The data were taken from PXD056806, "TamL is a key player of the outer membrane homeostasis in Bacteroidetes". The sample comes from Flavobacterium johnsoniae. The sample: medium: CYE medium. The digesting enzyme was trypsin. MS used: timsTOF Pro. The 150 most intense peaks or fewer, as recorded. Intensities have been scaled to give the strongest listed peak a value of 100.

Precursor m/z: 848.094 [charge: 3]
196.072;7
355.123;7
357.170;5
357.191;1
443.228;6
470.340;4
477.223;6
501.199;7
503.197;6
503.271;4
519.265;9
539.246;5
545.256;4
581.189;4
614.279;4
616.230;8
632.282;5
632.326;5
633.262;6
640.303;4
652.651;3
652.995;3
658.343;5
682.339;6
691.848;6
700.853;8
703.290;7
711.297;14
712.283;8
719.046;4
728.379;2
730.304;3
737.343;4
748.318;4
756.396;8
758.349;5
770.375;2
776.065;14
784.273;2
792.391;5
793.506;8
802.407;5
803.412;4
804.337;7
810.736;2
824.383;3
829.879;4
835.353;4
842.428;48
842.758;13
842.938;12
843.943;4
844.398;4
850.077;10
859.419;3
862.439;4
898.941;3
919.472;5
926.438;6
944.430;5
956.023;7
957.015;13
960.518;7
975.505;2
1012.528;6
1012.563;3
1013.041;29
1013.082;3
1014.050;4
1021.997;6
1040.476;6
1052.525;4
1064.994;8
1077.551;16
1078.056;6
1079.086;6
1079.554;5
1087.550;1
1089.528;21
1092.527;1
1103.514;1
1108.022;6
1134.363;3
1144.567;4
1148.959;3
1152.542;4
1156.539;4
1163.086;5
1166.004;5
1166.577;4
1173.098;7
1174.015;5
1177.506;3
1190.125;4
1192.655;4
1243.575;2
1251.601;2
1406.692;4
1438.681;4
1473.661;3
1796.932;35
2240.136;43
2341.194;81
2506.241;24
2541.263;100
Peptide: NSTSENLITAINDHLSVTEEQVK
Confidence in the match: 90%
Other candidates: none
PTMs: none
Monoisotopic mass: 2541.2558 Da
Intensity explained: 30%
Species: Flavobacterium johnsoniae
Measured neutral mass: 2541.260 Da
Order taken from the database: N1-S2, S4-E5, N6-L7, T9-A10, N12-L15, S16-T18, E19-K23
Fragment ions: b5-H2O at 501.199, b6-NH3 at 616.230, y5 at 632.326, y13 2+ at 756.396, y15 2+ at 842.428, y15 2+ M+1 at 842.938, b8 at 859.419, y8 at 919.472, y18 2+ at 1012.528, b11 at 1144.567, y16 at 1796.932, y20 at 2240.136, y21 at 2341.194